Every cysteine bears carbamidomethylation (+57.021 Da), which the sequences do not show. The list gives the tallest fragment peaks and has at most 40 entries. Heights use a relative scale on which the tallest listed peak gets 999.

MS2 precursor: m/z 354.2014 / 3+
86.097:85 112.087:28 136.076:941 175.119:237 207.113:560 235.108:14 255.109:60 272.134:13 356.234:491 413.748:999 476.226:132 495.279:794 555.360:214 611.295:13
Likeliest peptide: AYDRPGLLR (confident)
Mods: none
Calculated mass: 1059.5825 Da
Precursor error: -0.1 ppm
Explained intensity: 96%
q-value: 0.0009
Protein match: GTP pyrophosphokinase (relA, Q88MB8)
Organism: Pseudomonas putida
Measured neutral mass: 1059.582 Da
Residues the ladder does not order: P5-L8
Fragment annotation:
86.097 immonium L/I
112.087 immonium R-NH3
136.076 immonium Y
175.119 y1
207.113 a2
235.108 b2
272.134 int(DR)
356.234 y6++
413.748 y7++
495.279 y8++
555.360 y5

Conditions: Sample: Pseudomonas putida KT2440. Sample details: strain: PaW85 (KT2440 isogenic); material: whole cells; genotype: rluA deletion; medium: M9 glucose + casamino acids; time: mid-log phase. Digestion enzyme: trypsin. Spectra were acquired on LTQ Orbitrap XL.